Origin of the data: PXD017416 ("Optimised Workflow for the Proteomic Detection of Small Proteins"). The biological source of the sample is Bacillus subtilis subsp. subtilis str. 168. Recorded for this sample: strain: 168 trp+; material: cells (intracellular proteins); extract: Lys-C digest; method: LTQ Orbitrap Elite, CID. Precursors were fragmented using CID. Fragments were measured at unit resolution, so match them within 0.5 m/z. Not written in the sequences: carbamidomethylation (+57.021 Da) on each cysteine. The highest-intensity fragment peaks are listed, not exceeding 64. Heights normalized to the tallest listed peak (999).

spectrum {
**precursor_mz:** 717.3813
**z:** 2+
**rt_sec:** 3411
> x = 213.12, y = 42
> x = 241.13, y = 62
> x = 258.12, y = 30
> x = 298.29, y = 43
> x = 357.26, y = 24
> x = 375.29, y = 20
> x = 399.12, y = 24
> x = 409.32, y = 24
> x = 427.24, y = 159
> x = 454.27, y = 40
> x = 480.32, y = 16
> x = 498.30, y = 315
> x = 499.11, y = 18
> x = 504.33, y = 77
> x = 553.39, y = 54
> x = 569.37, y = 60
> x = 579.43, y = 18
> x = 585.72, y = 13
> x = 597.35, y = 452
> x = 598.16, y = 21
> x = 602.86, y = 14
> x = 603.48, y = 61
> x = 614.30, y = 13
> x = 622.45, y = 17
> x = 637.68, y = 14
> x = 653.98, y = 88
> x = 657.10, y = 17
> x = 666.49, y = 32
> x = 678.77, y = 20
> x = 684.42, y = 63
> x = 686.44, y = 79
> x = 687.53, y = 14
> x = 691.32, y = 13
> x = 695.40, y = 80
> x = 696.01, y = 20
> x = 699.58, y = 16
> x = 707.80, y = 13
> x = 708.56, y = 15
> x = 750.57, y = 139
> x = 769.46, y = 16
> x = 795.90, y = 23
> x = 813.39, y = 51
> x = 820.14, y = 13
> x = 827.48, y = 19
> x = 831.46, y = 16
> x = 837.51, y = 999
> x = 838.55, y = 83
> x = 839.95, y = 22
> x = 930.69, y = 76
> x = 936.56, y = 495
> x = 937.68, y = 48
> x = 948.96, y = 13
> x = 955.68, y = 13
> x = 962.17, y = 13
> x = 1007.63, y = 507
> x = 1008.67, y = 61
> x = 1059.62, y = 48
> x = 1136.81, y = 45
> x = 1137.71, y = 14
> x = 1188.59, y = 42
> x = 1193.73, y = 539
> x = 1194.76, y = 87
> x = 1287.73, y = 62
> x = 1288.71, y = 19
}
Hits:
1. (+26)-TLGEAVSFVEEVK, high, 90%
Modified residues: an acetaldehyde adduct on the N-terminus | Theoretical neutral mass: 1432.7450 Da | Mass error: +2.2 ppm | Explained intensity: 86% | Bond coverage: 12 of 12 | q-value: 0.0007 | From protein: Triosephosphate isomerase (tpiA, P27876) | Location: 15-27 | Taxon: Bacillus subtilis | Observed mass: 1432.748 Da
Peak labels: [(213.12, "a2+"), (241.13, "b2+"), (298.29, "b3+"), (357.26, "y3-H2O+"), (375.29, "y3+"), (409.32, "b4-H2O+"), (427.24, "b4+"), (498.30, "b5+"), (499.11, "b5+ isotope"), (504.33, "y4+"), (579.43, "b6-H2O+"), (597.35, "b6+"), (598.16, "b6+ isotope"), (603.48, "y5+"), (653.98, "y12++"), (666.49, "b7-H2O+"), (684.42, "b7+"), (750.57, "y6+"), (813.39, "b8-H2O+"), (831.46, "b8+"), (837.51, "y7+"), (838.55, "y7+ isotope"), (930.69, "b9+"), (936.56, "y8+"), (937.68, "y8+ isotope"), (1007.63, "y9+"), (1008.67, "y9+ isotope"), (1059.62, "b10+"), (1188.59, "b11+"), (1193.73, "y11+"), (1194.76, "y11+ isotope"), (1287.73, "b12+")]